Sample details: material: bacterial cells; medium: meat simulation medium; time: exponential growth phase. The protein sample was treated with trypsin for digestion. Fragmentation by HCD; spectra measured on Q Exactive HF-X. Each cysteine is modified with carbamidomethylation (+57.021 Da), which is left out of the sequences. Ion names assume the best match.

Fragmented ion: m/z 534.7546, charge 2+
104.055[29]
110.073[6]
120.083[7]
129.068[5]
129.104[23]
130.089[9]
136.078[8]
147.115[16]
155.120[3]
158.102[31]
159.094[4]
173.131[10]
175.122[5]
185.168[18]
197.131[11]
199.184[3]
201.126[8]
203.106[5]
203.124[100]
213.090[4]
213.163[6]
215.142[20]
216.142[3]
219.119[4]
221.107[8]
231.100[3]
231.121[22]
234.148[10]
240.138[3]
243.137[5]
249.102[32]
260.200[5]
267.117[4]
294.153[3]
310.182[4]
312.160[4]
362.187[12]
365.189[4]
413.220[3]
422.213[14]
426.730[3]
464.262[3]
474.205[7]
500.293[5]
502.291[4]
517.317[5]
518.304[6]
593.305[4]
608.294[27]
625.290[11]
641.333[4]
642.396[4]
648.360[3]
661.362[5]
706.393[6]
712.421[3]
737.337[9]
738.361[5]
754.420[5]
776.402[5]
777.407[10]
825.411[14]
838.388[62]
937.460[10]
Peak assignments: 147.12 y1 +K | 234.15 y2 +S | 365.19 y3 +M | 422.21 y4 +G | 608.29 y5 +W | 737.34 y6 +E | 838.39 y7 +T | 937.46 y8 +V | 231.12 b2 +MV | 129.10 y1-H2O | 130.09 y1-NH3 | 203.12 a2 | 173.13 VT-CO internal | 201.13 VT internal | 203.11 TE-CO internal | 213.09 TE-H2O internal | 231.10 TE internal | 474.21 TEWG internal | 104.06 immonium M | 159.09 immonium W
Top hit: MVTEWGMSK
Certainty: near certain
Next best: none
Elemental formula: C46H73N11O14S2
Intensity explained: 54%
Backbone bonds with an ion: 8 of 8
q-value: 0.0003
Source protein: ATP-dependent zinc metalloprotease FtsH (ftsH, A0A1D2KGM4)
Organism: Brochothrix thermosphacta
Measured neutral mass: 1067.495 Da
Order taken from the database: none